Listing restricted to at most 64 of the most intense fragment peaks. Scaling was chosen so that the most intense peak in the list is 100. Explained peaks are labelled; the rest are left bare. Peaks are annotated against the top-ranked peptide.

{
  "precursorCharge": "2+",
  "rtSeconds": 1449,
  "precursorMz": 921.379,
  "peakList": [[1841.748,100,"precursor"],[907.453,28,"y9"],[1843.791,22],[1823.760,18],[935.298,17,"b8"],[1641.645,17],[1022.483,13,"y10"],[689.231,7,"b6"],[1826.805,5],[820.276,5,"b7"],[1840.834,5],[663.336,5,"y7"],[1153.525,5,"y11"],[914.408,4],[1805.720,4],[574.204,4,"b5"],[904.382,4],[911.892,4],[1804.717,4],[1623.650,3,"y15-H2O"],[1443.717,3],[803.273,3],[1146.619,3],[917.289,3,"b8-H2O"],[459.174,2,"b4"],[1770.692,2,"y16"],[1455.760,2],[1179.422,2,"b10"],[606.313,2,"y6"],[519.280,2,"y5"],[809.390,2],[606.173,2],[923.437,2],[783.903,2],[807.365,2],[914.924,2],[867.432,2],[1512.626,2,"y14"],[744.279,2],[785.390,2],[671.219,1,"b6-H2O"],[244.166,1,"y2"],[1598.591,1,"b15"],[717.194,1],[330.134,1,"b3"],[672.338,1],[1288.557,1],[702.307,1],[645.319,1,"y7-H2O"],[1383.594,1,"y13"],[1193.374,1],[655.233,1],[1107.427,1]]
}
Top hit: AEEEDDMDPFGSTSSPK (prob. 99%)
Modified residues: none
Chemical formula: C75H112N18O34S

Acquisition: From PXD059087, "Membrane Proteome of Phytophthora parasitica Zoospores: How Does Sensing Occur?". The analysed material came from Phytophthora nicotianae. The sample: material: zoospore flagella membrane fraction; time: zoospore stage; medium: V8 liquid medium, then 2% water agar for 7 days, zoospores released in water; extract: membrane-enriched (Mem-PER), SDS-PAGE gel band in-gel tryptic digest. Protease used: trypsin. Which instrument? timsTOF Pro.